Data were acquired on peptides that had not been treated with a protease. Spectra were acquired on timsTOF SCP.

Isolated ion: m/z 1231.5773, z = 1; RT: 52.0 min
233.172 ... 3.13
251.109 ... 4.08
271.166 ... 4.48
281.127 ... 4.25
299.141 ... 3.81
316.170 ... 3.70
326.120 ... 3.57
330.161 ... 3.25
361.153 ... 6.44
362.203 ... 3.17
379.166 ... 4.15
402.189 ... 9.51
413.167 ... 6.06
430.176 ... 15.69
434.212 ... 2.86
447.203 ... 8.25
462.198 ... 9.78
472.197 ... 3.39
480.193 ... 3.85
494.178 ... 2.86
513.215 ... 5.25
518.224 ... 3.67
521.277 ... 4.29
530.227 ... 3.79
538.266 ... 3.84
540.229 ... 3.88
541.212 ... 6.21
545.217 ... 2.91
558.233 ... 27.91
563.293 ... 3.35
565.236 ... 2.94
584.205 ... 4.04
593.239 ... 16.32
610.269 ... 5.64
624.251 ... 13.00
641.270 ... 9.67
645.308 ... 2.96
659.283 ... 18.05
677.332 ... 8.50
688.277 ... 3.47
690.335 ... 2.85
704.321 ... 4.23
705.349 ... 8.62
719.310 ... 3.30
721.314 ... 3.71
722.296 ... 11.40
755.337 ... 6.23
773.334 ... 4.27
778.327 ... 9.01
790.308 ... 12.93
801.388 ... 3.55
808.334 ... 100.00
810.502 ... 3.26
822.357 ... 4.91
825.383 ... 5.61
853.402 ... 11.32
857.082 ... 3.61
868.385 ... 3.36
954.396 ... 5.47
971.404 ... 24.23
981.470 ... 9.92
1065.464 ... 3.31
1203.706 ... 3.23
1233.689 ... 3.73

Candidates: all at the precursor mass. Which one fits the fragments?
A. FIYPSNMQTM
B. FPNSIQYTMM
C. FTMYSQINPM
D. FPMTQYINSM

FIYPSNMQTM, listed as A.

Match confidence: 90%
Annotation:
233.17 a2
251.11 y2
281.13 int PSN-H2O
299.14 int PSN
361.15 y3-H2O
379.17 y3
430.18 int PSNM
462.20 int YPSN
521.28 b4
558.23 int PSNMQ
624.25 y5
659.28 int PSNMQT
705.35 b6-NH3
790.31 y7-H2O
808.33 y7
853.40 b7
954.40 y8-NH3
971.40 y8
981.47 b8
1065.46 b9-NH3